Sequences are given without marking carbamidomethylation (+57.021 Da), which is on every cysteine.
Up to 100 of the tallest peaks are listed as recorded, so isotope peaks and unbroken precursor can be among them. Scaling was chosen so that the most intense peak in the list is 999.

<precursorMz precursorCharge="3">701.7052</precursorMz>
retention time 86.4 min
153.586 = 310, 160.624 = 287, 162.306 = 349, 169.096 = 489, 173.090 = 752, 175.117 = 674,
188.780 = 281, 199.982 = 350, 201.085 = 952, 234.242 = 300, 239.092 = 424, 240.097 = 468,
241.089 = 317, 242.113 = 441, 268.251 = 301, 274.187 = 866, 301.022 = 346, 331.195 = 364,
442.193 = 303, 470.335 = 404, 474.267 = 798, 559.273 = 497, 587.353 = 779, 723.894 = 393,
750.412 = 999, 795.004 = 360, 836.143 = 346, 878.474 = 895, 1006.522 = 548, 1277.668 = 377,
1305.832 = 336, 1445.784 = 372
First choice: AESTAVVPATGLQQYLAEVR [almost certain, 99%]
Theoretical neutral mass: 2102.1008 Da
Intensity explained: 59%
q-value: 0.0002
Protein: RNA polymerase sigma factor (rpoH, A0A0K2G9U6)
Protein positions: 48-67
Organism: Nitrospira moscoviensis
Precursor neutral mass: 2102.094 Da
Residues whose order the peaks leave open: A1-E2, S3-V6, P8-A9, T10-L12, A17-E18
Explained peaks: y1 at 175.117; y2 at 274.187; y4 at 474.267; y5 at 587.353; y6 at 750.412; y7 at 878.474; y8 at 1006.522; y11 at 1277.668; y13 at 1445.784; b2 at 201.085; b6 at 559.273; b5-H2O at 442.193; a2 at 173.090; PA internal at 169.096

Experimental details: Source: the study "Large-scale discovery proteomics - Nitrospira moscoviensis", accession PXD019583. Derived from Nitrospira moscoviensis. Experimental condition: run type: fraction series; strain: M-1; genome: NZ_CP011801.1; material: cells; medium: NOB mineral salts medium with nitrite; setting: membrane bioreactor, steady state; extract: soluble protein fraction, high pH reversed-phase fractionated; fraction: high pH fraction 5. Enzymatic digestion was performed using trypsin. These spectra were measured on Q Exactive.